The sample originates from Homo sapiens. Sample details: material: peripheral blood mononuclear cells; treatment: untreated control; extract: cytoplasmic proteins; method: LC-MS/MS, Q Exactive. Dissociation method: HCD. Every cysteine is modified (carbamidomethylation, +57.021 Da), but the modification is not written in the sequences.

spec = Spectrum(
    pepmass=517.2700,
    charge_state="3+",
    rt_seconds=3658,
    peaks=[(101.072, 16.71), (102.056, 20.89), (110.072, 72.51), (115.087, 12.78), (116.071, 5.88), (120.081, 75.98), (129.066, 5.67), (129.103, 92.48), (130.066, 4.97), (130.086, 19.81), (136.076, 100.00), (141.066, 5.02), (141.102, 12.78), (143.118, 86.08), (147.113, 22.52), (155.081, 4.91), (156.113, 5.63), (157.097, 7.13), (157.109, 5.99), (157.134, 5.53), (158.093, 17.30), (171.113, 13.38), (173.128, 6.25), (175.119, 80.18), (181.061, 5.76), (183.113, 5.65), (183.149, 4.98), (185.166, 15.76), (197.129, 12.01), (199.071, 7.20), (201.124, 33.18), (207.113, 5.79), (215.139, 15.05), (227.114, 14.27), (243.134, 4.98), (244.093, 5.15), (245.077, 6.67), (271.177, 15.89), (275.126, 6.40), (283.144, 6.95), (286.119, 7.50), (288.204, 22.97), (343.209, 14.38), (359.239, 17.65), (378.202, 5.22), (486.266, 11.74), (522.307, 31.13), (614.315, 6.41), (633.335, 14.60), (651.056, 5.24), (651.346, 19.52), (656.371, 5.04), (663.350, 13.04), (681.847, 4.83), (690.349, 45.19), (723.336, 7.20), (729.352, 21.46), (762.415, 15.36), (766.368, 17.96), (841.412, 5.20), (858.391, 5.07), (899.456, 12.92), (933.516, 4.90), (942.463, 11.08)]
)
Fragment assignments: {"175.119": "y1", "288.204": "y2", "359.239": "y3", "522.307": "y4", "651.346": "y5", "766.368": "y6", "690.349": "y11²⁺", "171.113": "b2", "656.371": "b6", "899.456": "b8", "157.109": "y1-H2O", "158.093": "y1-NH3", "271.177": "y2-NH3", "633.335": "y5-H2O", "681.847": "y11-NH3²⁺", "143.118": "a2", "215.139": "internal-LE-CO", "243.134": "internal-LE", "244.093": "internal-QD", "245.077": "internal-DE", "343.209": "internal-VSR", "486.266": "internal-SRLE", "101.072": "imm. Q", "102.056": "imm. E", "136.076": "imm. Y"}
Peptide: AVSRLEQDEYALR
Posterior probability: 99%
Modified residues: none; Precursor error: -0.9 ppm; Cleavages seen: 8 of 12; Order not fixed by the main ion series: A1-V2, S3-E6